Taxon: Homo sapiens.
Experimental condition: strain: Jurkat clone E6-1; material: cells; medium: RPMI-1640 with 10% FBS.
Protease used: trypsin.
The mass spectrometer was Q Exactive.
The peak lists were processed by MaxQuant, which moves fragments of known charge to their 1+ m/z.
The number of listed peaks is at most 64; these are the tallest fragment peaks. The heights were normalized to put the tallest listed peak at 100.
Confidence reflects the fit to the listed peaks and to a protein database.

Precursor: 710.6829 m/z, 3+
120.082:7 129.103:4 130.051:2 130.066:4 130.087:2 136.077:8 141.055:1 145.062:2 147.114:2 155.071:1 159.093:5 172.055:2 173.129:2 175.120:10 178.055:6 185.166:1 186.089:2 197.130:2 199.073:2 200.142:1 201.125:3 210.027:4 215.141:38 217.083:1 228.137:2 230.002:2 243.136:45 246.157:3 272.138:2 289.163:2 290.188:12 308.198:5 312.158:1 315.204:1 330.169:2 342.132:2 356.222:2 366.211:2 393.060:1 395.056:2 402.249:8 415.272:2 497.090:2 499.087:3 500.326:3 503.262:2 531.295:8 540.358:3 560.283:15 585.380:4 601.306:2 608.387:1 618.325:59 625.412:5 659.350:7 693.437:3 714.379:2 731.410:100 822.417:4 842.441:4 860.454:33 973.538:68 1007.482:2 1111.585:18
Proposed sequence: SIINEC[+57.0215]YNYLELIGC[+57.0215]LR
Reliability: very likely
Runners-up: -
Modifications: carbamidomethylation on C6 and carbamidomethylation on C15 | Chemical formula: C93H148N24O29S2 | Calculated mass: 2129.0285 Da | Precursor error: -0.8 ppm | Intensity explained: 55% | Cleavages seen: 6 of 16 | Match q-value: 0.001 | Taxon: Homo sapiens | Observed mass: 2129.027 Da | Stretches of unproven order: S1-I2, I3-Y9, I13-L16
Peak assignments: 136.077 is immonium Y, 173.129 is a2, 175.120 is y1, 201.125 is b2, 366.211 is y6(2+), 560.283 is y9-NH3(2+), 601.306 is y5-NH3, 618.325 is y5, 714.379 is y6-NH3, 731.410 is y6, 842.441 is y7-H2O, 860.454 is y7, 973.538 is y8